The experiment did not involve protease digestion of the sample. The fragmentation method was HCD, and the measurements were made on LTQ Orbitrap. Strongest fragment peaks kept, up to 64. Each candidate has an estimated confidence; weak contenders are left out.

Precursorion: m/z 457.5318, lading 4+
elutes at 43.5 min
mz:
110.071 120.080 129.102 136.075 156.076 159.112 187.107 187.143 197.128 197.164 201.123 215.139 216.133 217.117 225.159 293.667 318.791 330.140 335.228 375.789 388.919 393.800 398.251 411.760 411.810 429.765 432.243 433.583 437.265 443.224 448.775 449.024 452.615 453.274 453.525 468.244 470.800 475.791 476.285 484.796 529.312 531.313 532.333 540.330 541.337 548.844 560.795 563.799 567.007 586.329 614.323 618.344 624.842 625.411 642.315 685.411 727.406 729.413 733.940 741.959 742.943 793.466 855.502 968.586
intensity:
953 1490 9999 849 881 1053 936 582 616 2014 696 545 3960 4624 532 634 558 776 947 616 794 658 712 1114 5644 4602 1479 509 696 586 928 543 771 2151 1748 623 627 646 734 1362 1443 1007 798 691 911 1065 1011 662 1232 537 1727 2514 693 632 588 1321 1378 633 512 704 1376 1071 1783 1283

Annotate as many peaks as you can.
y2 at 217.117; y4 at 432.243; y5 at 531.313; y6 at 618.344; y12³⁺ at 452.615; y13²⁺ at 742.943; y14²⁺ at 793.466; y14³⁺ at 529.312; y15³⁺ at 567.007; b8 at 968.586; b8²⁺ at 484.796; b9²⁺ at 548.844; y13-H2O²⁺ at 733.940; b2-NH3 at 225.159; b7-H2O²⁺ at 411.760; b8-H2O²⁺ at 475.791; b8-NH3²⁺ at 476.285; b9-NH3²⁺ at 540.330; precursor-NH3⁴⁺ at 453.274; precursor-NH3⁴⁺ 13C at 453.525

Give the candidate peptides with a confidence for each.
KITELRVQKLSVSKPT
Estimated confidence: very high

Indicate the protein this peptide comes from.
V-set and immunoglobulin domain-containing protein 4 (VSIG4, Q9Y279), residues 129 to 144.

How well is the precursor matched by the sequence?
The calculated m/z is 457.5320, so the error is -0.5 ppm.

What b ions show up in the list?
b8 and b9.